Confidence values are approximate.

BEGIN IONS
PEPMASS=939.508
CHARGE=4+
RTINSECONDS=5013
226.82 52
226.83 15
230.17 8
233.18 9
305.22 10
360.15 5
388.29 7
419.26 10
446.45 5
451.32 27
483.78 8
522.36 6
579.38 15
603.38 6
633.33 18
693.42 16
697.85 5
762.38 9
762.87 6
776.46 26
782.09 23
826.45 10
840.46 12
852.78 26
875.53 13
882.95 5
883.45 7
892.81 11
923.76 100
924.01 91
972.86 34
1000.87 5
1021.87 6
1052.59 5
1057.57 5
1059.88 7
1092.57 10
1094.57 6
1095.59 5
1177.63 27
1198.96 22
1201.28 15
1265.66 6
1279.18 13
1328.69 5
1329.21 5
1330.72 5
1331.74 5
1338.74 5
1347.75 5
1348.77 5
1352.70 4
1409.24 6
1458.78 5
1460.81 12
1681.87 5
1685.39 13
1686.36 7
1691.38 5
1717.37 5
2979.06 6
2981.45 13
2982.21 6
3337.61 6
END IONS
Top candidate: [TMTpro]-NMFIRPSDEELAGFK[TMTpro]PDFIVM[Oxidation]NGAK[TMTpro]
Estimated confidence: 99%
Mods: a TMTpro tag on the N-terminus, a TMTpro tag on K15, oxidation on M21 and a TMTpro tag on K25
Intensity explained: 30%
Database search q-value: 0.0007
Neutral mass: 3754.003 Da
Ions assigned:
- 451.32: y1
- 776.46: y5-CH4SO
- 852.78: b17 3+
- 782.09: b15 3+
- 633.33: b8 2+
- 693.42: y4
- 579.38: y3
- 875.53: y6-CH4SO
- 840.46: y5
- 305.22: tag ion
- 419.26: b1
- 762.38: b10 2+
- 483.78: b5 2+
- 883.45: b13 2+ 13C
- 522.36: y2
- 1265.66: b8
- 882.95: b13 2+
- 1347.75: y10-CH4SO
- 697.85: b9 2+
- 1052.59: y7
- 360.15: internal-PDF

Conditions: The peptides result from digestion with trypsin. Recorded on Orbitrap Fusion Lumos.